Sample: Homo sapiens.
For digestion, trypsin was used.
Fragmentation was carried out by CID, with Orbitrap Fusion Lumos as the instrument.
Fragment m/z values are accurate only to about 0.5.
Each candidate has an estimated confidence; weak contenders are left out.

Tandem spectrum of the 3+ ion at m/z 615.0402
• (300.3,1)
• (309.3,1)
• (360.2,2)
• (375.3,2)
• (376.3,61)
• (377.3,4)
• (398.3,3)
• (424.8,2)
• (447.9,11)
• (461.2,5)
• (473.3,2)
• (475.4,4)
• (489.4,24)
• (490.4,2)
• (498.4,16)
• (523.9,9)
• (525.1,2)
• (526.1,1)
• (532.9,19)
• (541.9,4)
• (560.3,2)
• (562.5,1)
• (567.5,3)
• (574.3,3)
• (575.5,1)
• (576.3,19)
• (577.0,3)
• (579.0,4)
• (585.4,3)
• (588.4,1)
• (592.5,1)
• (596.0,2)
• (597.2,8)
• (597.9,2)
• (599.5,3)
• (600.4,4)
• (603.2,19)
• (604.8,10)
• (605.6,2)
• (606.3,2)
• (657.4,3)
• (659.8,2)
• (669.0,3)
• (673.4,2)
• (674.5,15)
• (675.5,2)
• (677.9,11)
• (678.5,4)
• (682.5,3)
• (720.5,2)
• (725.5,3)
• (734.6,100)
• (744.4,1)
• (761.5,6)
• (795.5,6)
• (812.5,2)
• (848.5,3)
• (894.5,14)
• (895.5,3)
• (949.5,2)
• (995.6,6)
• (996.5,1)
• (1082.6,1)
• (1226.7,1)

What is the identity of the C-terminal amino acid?
Lysine, written K.

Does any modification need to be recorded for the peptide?
Yes, the peptide carries a TMT 6/10/11-plex tag on the N-terminus and a TMT 6/10/11-plex tag on K13.

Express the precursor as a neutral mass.
By the relation M = (m/z − 1.00728) × 3, M is 1842.099 Da.

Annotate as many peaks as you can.
y1 = 376.3, y2 = 489.4, y4 = 674.5, y5 = 761.5, y6 = 848.5, y6++ = 424.8, y7 = 949.5, y7++ = 475.4, b4 = 682.5, b5 = 795.5, b6 = 894.5, b6++ = 447.9, b7 = 995.6, b7++ = 498.4, b8 = 1082.6, b8++ = 541.9, b9++ = 585.4, b10 = 1226.7, b11++ = 677.9, b12++ = 734.6, y3-H2O = 599.5, y3-NH3 = 600.4, y4-NH3 = 657.4, b8-H2O++ = 532.9, b9-H2O++ = 576.3, b10-H2O++ = 604.8, b11-H2O++ = 669.0, b12-H2O++ = 725.5, y1 13C = 377.3, y2 13C = 490.4, y4 13C = 675.5, b6 13C = 895.5, b7 13C = 996.5

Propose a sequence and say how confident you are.
[TMT6plex]-PQNILVTSSGQIK[TMT6plex] [99%]